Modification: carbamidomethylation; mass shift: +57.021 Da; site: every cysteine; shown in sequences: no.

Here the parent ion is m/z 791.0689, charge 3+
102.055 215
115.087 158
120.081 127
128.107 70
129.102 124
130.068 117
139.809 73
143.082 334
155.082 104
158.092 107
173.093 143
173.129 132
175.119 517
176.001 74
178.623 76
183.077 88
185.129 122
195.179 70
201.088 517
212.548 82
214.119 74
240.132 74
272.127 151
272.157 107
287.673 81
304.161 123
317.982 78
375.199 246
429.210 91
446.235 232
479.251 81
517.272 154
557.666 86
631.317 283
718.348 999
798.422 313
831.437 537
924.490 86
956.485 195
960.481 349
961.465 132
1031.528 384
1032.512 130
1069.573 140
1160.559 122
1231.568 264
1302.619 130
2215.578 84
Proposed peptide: [+26.0157]-MNKGELVSAIAAEAELSNAAAER [likely]
Fragment assignments: imm E at 102.055; AA-CO internal at 115.087; a1 at 130.068; AA internal at 143.082; y1-NH3 at 158.092; AE-CO internal at 173.093; y1 at 175.119; AE-H2O internal at 183.077; AI internal at 185.129; AE internal at 201.088; AAA internal at 214.119; y2 at 304.161; y3 at 375.199; y4-NH3 at 429.210; y4 at 446.235; y5 at 517.272; y6 at 631.317; y7 at 718.348; b7 at 798.422; y8 at 831.437; b9 at 956.485; y9 at 960.481; y10 at 1031.528; b10 at 1069.573; y11 at 1160.559; y12 at 1231.568; y13 at 1302.619

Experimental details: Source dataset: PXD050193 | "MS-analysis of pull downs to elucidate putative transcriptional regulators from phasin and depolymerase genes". Species: Cupriavidus necator H16. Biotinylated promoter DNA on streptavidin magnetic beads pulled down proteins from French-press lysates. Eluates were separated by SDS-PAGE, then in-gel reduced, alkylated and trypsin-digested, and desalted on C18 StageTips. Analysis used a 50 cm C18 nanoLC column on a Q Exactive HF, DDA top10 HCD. Recorded for this sample: strain: Re2058/pCB113 (derived from H16); material: promoter pull-down eluate from crude protein extract; medium: mineral salts medium with canola oil and urea; treatment: promoter DNA pull-down. The proteins had been digested by trypsin. Source instrument: Q Exactive HF. Note that fragments of known charge are reported as if singly charged.